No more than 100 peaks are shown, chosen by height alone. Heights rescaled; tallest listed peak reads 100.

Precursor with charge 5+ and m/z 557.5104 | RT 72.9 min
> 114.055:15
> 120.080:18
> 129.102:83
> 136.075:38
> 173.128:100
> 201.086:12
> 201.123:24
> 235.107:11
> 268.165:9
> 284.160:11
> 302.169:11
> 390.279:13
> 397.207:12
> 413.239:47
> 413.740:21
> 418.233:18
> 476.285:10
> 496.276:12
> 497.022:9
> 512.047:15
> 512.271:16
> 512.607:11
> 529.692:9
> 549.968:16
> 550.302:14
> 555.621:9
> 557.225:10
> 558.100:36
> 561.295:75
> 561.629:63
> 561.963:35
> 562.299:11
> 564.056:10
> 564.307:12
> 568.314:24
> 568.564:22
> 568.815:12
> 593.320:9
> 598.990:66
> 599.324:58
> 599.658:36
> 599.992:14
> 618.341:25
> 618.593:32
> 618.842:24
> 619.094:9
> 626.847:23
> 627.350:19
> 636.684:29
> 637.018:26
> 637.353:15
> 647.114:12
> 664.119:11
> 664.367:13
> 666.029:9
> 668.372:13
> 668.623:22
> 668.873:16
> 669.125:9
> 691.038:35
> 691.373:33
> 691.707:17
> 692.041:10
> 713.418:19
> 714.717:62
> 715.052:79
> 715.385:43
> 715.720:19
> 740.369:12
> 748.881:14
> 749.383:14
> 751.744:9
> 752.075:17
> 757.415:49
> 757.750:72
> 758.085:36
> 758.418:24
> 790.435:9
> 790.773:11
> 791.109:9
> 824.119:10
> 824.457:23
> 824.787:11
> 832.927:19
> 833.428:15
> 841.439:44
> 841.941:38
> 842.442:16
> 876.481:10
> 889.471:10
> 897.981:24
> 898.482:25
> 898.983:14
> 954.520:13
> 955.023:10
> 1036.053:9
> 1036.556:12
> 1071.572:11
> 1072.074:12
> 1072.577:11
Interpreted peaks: y(6)^2 = 413.239, y(7) +E = 954.520, y(10)^2 +AAR = 626.847, y(10)^3 = 418.233, y(12)^2 +ED = 748.881, y(14)^2 +GK = 841.439, y(14)^3 = 561.295, y(15)^2 +L = 897.981, y(15)^3 = 598.990, y(16)^3 +L = 636.684, y(17)^2 +Y = 1036.053, y(17)^3 = 691.038, y(18)^2 +A = 1071.572, y(18)^3 = 714.717, y(19)^3 +K = 757.415, y(20)^3 +V = 790.435, y(21)^3 +T = 824.119, b(1) +[Acetyl]-A = 114.055, b(2) +S = 201.086, b(7) = 713.418, b(8) +Y = 876.481, y(2)-H2O = 235.107, y(12)-NH3^2 = 740.369, y(14)-NH3^2 = 832.927, y(15)-NH3^2 = 889.471, b(4)-H2O = 397.207, b(5)-H2O = 496.276, int SL-CO = 173.128, int SL = 201.123, int SLT-H2O = 284.160, int SLT = 302.169, int KAYL = 476.285, immonium F = 120.080, immonium Y = 136.075, y(6)^2 iso1 = 413.740, y(14)^3 iso1 = 561.629, y(14)^3 iso2 = 561.963, y(14)^3 iso3 = 562.299, y(15)^3 iso1 = 599.324, y(15)^3 iso2 = 599.658, y(15)^3 iso3 = 599.992, y(10)^2 iso1 = 627.350, y(16)^3 iso1 = 637.018, y(16)^3 iso2 = 637.353, y(17)^3 iso1 = 691.373, y(17)^3 iso2 = 691.707, y(17)^3 iso3 = 692.041, y(18)^3 iso1 = 715.052, y(18)^3 iso2 = 715.385, y(18)^3 iso3 = 715.720, y(12)^2 iso1 = 749.383, y(19)^3 iso1 = 757.750, y(19)^3 iso2 = 758.085, y(19)^3 iso3 = 758.418, y(20)^3 iso1 = 790.773, y(20)^3 iso2 = 791.109, y(21)^3 iso1 = 824.457, y(21)^3 iso2 = 824.787, y(14)-NH3^2 iso1 = 833.428, y(14)^2 iso1 = 841.941, y(14)^2 iso2 = 842.442, y(15)^2 iso1 = 898.482, y(15)^2 iso2 = 898.983, y(17)^2 iso1 = 1036.556, y(18)^2 iso1 = 1072.074, y(18)^2 iso2 = 1072.577
Call: [Acetyl]-ASLTVKAYLLGKEDAAREIRRFSF [firm, 99%]
Intensity explained: 75%; Bond coverage: 14 of 23; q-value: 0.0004; Source protein: Sequestosome-1 (SQSTM1, Q13501); Protein positions: 2-25; Measured neutral mass: 2782.516 Da; Stretches of unproven order: G11-K12, E13-D14, A15-R17, I19-F24

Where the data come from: The sample material stems from Homo sapiens. Protease treatment was omitted before the peptides were measured. Peptides were fragmented with HCD and the spectra were recorded on LTQ Orbitrap.